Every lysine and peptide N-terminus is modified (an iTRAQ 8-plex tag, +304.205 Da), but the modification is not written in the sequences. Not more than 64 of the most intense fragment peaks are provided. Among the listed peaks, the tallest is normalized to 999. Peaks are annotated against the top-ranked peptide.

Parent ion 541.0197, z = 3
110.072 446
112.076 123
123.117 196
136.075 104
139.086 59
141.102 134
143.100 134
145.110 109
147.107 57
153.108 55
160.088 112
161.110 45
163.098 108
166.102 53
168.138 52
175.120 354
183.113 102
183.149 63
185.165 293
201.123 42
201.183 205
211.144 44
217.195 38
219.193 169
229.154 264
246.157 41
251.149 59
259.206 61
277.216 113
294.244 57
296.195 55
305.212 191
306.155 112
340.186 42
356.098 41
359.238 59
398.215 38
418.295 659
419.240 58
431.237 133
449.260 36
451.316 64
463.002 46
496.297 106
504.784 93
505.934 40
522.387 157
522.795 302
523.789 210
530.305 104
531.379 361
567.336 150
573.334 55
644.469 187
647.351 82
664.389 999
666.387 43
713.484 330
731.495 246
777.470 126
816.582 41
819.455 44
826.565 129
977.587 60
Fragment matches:
| m/z | ion |
|---|---|
| 175.120 | y1 |
| 246.157 | y2 |
| 359.238 | y3 |
| 496.297 | y4 |
| 567.336 | y5 |
| 664.389 | y6 |
| 777.470 | y7 |
| 977.587 | y9 |
| 418.295 | b1 |
| 531.379 | b2 |
| 644.469 | b3 |
| 731.495 | b4 |
| 713.484 | b4-18 |
| 826.565 | b5-18 |
| 183.113 | internal LS-18 |
| 183.149 | internal LP-28 |
| 201.123 | internal LS |
| 211.144 | internal LP |
| 251.149 | internal HI |
| 306.155 | internal PAH |
| 419.240 | internal LPAH |
| 110.072 | imm. H |
| 305.212 | intact tag |
Ranked matches: {"LLLSLLPAHIAR": "99%"}
Precursor mass error: -1.3 ppm | Backbone bonds with an ion: 11 of 11 | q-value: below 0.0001 | Residues the ladder does not order: none

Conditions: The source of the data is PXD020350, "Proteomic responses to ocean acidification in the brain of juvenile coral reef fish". Material from Acanthochromis polyacanthus was analysed. Sample conditions: material: whole brain; time: juvenile, 5 weeks old; extract: protein, tryptic peptides, SCX fractionated; mixed channels: control and elevated CO2 (short-term, long-term, inter-generational) for sensitive and tolerant parental phenotypes. Peptides were generated by digestion with trypsin. The mass spectrometer used for acquisition was Q Exactive HF.